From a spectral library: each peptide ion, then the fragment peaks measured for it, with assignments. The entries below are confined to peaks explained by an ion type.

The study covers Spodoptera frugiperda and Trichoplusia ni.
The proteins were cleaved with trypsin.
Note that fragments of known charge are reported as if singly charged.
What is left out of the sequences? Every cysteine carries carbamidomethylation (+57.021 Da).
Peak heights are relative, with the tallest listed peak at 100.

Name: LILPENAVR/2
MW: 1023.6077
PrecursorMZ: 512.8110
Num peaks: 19
143.118 3 int(AV-CO)
158.093 2 y1-NH3
171.113 11 int(AV)
175.119 16 y1
183.149 3 int(LP-CO)
199.108 27 int(PE-CO)
199.181 77 a2
211.144 2 int(LP)
227.103 5 int(PE)
227.175 41 b2
341.146 3 int(PEN)
412.182 6 int(PENA)
442.241 2 y4-NH3
459.267 15 y4
588.312 13 y5
668.338 4 y6-NH3
685.363 100 y6
781.422 2 y7-NH3
798.446 31 y7
Confidence: confident, 99%

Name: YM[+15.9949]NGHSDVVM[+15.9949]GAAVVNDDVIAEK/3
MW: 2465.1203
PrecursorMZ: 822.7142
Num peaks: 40
110.072 17 imm. H
129.102 19 y1-H2O
136.076 82 imm. Y
147.113 32 y1
177.069 14 int(M[+15.9949]G-CO)
200.103 16 int(GAA)
205.064 67 int(M[+15.9949]G)
247.111 16 int(VM[+15.9949])
258.145 20 y2-H2O
276.102 37 int(M[+15.9949]GA)
276.155 21 y2
304.131 16 int(VM[+15.9949]G)
345.104 29 int(NDD)
347.140 15 int(M[+15.9949]GAA)
347.193 76 y3
444.172 55 int(VNDD)
460.277 62 y4
559.345 26 y5
674.373 22 y6
757.290 15 b7-CH4SO
789.398 22 y7
856.359 28 b8-CH4SO
892.360 57 a8
920.357 27 b8
955.429 19 b9-CH4SO
991.432 31 a9
1002.517 100 y9
1019.424 99 b9
1101.580 25 y10
1102.460 24 b10-CH4SO
1159.482 42 b11-CH4SO
1166.456 60 b10
1172.616 42 y11
1205.461 17 b11-H2O
1223.481 97 b11
1230.521 26 b12-CH4SO
1294.518 43 b12
1300.675 15 y13
1301.558 17 b13-CH4SO
1365.552 25 b13
Confidence: confident, 99%

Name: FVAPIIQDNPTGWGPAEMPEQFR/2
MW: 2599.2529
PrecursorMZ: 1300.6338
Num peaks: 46
120.081 16 imm. F
141.102 4 int(AP-CO)
169.097 10 int(AP)
175.119 17 y1
183.149 39 int(PI-CO)
211.144 44 int(PI)
219.149 16 a2
242.150 6 int(IQ)
244.092 5 int(QD)
247.144 18 b2
282.181 19 int(API)
318.181 9 b3
322.187 10 y2
324.228 19 int(PII)
355.161 5 int(PEQ)
357.176 8 int(IQD)
358.136 4 int(QDN)
395.266 7 int(APII)
415.237 7 b4
450.246 16 y3
452.288 12 int(PIIQ)
471.222 4 int(IQDN)
500.324 6 a5
528.319 8 b5
567.314 17 int(PIIQD)
641.405 3 b6
659.315 8 y5-NH3
676.341 71 y5
681.358 9 int(PIIQDN)
807.381 44 y6
936.424 12 y7
1007.462 3 y8
1077.578 3 b10-H2O
1104.513 38 y9
1144.515 7 y10-NH3
1161.535 100 y10
1347.614 23 y11
1404.636 29 y12
1505.690 9 y13
1584.718 7 y14-H2O
1602.735 73 y14
1716.780 26 y15
1831.815 7 y16
1942.854 3 y17-NH3
1959.880 10 y17
2072.944 8 y18
Confidence: confident, 99%

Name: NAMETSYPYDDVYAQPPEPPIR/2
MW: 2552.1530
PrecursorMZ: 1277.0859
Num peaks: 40
136.076 5 imm. Y
158.092 5 a2
175.089 2 int(AM-CO)
175.119 5 y1
186.088 9 b2
203.085 3 int(AM)
233.129 3 int(YP-CO)
261.090 11 int(ME)
261.123 2 int(YP)
317.128 16 b3
324.154 2 int(PPE)
332.126 2 int(AME)
344.127 5 int(MET-H2O)
362.139 4 int(MET)
376.151 7 int(PYD)
418.173 12 a4
446.170 9 b4
465.281 6 y4-NH3
482.309 61 y4
491.176 11 int(PYDD)
547.216 3 b5
590.244 5 int(PYDDV)
616.238 5 b6-H2O
631.347 2 int(PPEPPI)
708.405 3 y6
753.311 3 int(PYDDVY)
779.298 4 b7-H2O
788.430 10 y7-NH3
805.456 100 y7
916.493 3 y8-NH3
933.514 10 y8
1004.552 11 y9
1167.620 15 y10
1266.682 11 y11
1381.717 13 y12
1496.732 3 y13
1659.796 4 y14
1756.854 87 y15
1919.921 6 y16
2006.951 3 y17
Confidence: confident, 99%